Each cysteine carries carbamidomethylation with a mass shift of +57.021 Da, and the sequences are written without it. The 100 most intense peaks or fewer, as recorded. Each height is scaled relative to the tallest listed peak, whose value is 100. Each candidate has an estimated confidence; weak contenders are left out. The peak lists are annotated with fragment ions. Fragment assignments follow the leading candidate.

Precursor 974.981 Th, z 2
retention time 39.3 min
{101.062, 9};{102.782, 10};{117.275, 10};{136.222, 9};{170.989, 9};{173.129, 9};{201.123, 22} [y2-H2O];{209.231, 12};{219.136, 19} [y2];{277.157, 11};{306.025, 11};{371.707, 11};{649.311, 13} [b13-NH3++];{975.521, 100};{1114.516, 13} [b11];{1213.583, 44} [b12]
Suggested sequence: STAAQGNRQEAVTVESTSL, 60%

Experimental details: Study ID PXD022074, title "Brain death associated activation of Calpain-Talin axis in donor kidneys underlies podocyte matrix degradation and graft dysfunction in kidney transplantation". organism=Homo sapiens. Recorded for this sample: run type: fraction series; material: kidney cortex biopsy, pooled; fraction: gel slice 07. The protease used was trypsin. Measured on Q Exactive HF.